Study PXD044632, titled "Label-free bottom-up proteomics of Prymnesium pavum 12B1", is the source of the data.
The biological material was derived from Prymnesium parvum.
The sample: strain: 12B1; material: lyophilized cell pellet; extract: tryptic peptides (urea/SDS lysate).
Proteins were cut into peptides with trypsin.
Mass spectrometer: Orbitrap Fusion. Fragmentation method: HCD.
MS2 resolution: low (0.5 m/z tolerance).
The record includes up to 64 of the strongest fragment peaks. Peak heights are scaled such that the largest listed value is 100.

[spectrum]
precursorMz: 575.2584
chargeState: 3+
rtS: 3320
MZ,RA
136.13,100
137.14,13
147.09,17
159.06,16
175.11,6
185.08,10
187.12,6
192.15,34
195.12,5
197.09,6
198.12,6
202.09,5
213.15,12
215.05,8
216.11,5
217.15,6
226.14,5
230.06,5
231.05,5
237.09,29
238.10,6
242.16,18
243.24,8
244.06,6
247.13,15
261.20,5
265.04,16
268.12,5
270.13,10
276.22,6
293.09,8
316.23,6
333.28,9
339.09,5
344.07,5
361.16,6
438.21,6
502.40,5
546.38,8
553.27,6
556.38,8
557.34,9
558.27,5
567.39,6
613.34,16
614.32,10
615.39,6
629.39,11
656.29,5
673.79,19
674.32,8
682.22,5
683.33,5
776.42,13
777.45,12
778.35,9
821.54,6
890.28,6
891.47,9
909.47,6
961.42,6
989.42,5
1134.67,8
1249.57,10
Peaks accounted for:
- 147.09: y1
- 333.28: y2
- 553.27: y4
- 682.22: y5
- 890.28: y7
- 989.42: y8
- 567.39: y10(2+)
- 673.79: y12(2+)
- 265.04: b2
- 316.23: y2-NH3
- 247.13: b2-H2O
- 361.16: b3-H2O
- 237.09: a2
- 136.13: Imm-Y
- 159.06: Imm-W
Leading candidate: YTNPDGSVAHEGYWK, firm, 99%
PTMs: none
Molecular formula: C78H106N20O25
Bonds covered: 9 of 14
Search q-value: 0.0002
From protein: Myosin motor domain-containing protein (AB1Y20_010655, A0AB34IPD0)
Observed mass: 1722.753 Da